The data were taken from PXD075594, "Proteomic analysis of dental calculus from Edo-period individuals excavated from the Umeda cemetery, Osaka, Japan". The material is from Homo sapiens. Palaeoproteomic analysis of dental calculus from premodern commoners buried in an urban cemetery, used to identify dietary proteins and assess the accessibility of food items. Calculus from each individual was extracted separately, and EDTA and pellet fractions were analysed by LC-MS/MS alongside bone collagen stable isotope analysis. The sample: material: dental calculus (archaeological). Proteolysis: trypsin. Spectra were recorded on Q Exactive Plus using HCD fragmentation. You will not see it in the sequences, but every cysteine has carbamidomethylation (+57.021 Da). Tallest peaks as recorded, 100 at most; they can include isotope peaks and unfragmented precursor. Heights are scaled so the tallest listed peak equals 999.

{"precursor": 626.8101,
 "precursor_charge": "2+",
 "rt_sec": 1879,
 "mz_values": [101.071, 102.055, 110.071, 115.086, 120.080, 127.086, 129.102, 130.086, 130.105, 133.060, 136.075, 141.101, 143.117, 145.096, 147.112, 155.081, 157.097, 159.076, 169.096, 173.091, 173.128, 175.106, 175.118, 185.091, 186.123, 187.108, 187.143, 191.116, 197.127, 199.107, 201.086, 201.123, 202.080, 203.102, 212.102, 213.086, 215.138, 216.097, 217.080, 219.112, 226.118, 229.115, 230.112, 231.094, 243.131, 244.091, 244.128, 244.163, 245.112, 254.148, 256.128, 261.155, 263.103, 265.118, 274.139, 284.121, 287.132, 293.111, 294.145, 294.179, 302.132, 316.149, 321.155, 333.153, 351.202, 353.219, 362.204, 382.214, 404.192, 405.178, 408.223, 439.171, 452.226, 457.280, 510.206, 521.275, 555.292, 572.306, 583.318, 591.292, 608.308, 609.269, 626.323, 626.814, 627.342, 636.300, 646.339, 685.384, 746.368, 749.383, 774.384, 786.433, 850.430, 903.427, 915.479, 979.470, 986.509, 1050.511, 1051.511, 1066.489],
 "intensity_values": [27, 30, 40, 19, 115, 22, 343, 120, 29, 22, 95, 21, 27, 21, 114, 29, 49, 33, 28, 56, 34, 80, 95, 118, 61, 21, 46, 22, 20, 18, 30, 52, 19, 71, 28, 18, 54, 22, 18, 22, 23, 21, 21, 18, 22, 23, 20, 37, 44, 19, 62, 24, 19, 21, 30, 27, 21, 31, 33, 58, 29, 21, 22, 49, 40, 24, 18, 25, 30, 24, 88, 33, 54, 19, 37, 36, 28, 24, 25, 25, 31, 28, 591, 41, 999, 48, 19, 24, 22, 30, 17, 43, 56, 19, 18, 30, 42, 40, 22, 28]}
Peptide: TTAETLDVQM[Oxidation]K
How sure: firm, 99%
Intensity explained: 28%; Protein match: Bactericidal permeability-increasing protein (BPI, P17213); Residues: 246-256; Organism: Homo sapiens
Identified fragments:
* 147.112 = y1
* 294.145 = y2
* 521.275 = y4
* 636.300 = y5
* 749.383 = y6
* 850.430 = y7
* 979.470 = y8
* 1050.511 = y9
* 203.102 = b2
* 274.139 = b3
* 129.102 = y1-18
* 130.086 = y1-17
* 404.192 = y3-18
* 405.178 = y3-17
* 685.384 = y6-64
* 786.433 = y7-64
* 915.479 = y8-64
* 986.509 = y9-64
* 185.091 = b2-18
* 256.128 = b3-18
* 175.106 = a2
* 284.121 = int. TAE-18
* 302.132 = int. TAE
* 101.071 = immonium Q
* 102.055 = immonium E
* 130.105 = y1-18 isotope
* 1051.511 = y9 isotope